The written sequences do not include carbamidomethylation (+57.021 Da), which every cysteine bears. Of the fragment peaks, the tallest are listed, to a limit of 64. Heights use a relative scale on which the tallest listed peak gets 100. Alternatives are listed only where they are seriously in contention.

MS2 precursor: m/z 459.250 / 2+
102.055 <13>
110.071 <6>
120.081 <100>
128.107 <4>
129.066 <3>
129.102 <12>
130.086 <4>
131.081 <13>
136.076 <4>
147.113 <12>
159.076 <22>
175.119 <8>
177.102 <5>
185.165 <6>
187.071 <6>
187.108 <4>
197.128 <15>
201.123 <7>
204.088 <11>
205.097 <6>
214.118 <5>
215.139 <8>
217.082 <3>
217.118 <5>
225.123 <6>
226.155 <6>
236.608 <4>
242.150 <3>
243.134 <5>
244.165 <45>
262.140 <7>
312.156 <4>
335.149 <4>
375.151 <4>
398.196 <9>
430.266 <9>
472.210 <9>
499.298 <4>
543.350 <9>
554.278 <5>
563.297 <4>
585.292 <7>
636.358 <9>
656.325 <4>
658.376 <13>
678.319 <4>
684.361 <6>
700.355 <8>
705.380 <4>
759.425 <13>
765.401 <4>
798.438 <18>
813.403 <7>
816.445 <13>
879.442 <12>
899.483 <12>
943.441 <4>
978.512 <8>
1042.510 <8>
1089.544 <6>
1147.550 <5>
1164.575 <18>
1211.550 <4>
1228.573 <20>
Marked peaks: 147.113 y1; 244.165 y2; 430.266 y4; 543.350 y5; 658.376 y6; 759.425 y7; 816.445 y8; 159.076 b2; 375.151 b4; 129.102 y1-H2O; 130.086 y1-NH3; 226.155 y2-H2O; 798.438 y8-H2O; 656.325 b7-H2O; 131.081 a2
Call: TGTDISVPK [99%]
Cleavages seen: 7 of 8
Order not fixed by the main ion series: S6-V7

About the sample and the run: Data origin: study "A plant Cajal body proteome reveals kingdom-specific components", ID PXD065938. The sample was prepared from Nicotiana benthamiana. The sample: material: leaf nuclear fractions and isolated Cajal bodies; extract: fluorescence-activated sorted nuclei and particles, crosslink reversed; method: label-free, Orbitrap Exploris 480, top20 HCD; pooled peak list. The digesting enzyme was trypsin. The peak lists were processed by MaxQuant, which moves fragments of known charge to their 1+ m/z.